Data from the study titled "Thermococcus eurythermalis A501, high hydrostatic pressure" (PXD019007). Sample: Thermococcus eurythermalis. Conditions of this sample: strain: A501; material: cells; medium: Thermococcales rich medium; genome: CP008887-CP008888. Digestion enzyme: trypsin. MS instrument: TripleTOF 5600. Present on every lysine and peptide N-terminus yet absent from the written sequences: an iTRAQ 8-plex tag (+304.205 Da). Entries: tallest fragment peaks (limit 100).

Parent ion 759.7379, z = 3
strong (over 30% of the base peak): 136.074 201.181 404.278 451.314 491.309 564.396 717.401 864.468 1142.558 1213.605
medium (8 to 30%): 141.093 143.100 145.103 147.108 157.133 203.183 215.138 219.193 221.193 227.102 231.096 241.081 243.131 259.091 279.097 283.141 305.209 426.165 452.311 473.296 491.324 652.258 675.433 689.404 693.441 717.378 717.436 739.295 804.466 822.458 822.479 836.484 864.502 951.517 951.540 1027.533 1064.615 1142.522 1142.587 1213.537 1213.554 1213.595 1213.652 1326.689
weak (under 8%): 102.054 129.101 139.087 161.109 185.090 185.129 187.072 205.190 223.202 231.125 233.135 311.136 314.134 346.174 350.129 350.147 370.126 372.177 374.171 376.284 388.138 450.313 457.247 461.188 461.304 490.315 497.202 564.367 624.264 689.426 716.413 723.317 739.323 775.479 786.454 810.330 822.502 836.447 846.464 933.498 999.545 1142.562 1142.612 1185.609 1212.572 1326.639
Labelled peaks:
y1: 451.314
y2: 564.396
y3: 693.441
y4: 822.479
y5: 951.540
y6: 1064.615
b1: 404.278
b2: 491.309
b4: 717.401
b5: 864.468
b6: 1027.533
b7: 1142.562
b8: 1213.605
b9: 1326.689
y3-18: 675.433
y4-18: 804.466
y5-18: 933.498
b2-18: 473.296
b5-18: 846.464
a1: 376.284
a4: 689.404
a6: 999.545
a8: 1185.609
int. AL-28: 157.133
int. SP: 185.090
int. AL: 185.129
int. DA: 187.072
int. LE-28: 215.138
int. PE: 227.102
int. EE-28: 231.096
int. EE-18: 241.081
int. LE: 243.131
int. EE: 259.091
int. YD: 279.097
int. FY-28: 283.141
int. FY: 311.136
int. SPE: 314.134
int. LEE: 372.177
int. PEF: 374.171
int. FYD: 426.165
int. FYDA: 497.202
int. PEFYD: 652.258
immonium E: 102.054
immonium Y: 136.074
tag ion: 305.209
Candidate: VSPEFYDALEEELK (secure, 99%)
Modified residues: only the fixed ones | Elemental formula: C90[13C]14H161N21[15N]2O33 | Intensity explained: 63% | Cleavages seen: 12 of 13 | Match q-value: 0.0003 | Protein's organism: Thermococcus eurythermalis | Neutral mass: 2276.192 Da